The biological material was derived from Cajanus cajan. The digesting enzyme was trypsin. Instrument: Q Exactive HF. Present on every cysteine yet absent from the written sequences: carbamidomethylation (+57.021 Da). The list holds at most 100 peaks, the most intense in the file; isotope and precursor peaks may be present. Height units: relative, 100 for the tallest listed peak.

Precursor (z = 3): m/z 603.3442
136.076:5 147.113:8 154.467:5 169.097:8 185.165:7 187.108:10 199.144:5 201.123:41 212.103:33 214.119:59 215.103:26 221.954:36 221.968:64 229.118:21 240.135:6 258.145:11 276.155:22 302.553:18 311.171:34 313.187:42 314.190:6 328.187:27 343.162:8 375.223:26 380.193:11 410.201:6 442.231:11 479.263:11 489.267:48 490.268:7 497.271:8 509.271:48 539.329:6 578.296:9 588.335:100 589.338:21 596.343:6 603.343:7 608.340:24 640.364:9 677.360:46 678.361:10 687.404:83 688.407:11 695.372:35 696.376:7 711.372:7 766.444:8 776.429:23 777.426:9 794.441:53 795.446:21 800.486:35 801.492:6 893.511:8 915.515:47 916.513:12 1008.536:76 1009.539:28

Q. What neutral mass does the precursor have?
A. First m/z − 1.00728, then × 3: 1807.011 Da.

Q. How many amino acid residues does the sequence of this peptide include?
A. 17 residues.

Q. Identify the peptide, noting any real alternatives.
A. VPTPNVSVVDLVVNVEK (0.98)

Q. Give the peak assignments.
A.
588.335	y5
687.404	y6
1008.536	b10
214.119	internal-NV
794.441	b8
509.271	b5
489.267	y4
915.515	y8
677.360	b7-H2O
313.187	internal-VVN
201.123	internal-DL-CO
800.486	y7
695.372	b7
311.171	internal-PNV
212.103	internal-PN
1009.539	b10 M+1
328.187	internal-VDL
215.103	internal-VD
375.223	y3
608.340	b6
776.429	b8-H2O
276.155	y2
589.338	y5 M+1
229.118	internal-DL
795.446	b8 M+1
916.513	y8 M+1
688.407	y6 M+1
442.231	internal-VNVE
258.145	y2-H2O
678.361	b7-H2O M+1
187.108	internal-VS
777.426	b8-H2O M+1
147.113	y1
766.444	a8
343.162	internal-NVE
497.271	internal-PNVSV
169.097	internal-VS-H2O
893.511	b9
603.343	prec+++
490.268	y4 M+1
696.376	b7 M+1
801.492	y7 M+1
596.343	internal-PNVSVV
314.190	internal-VVN M+1
410.201	internal-PTPN
199.144	internal-VV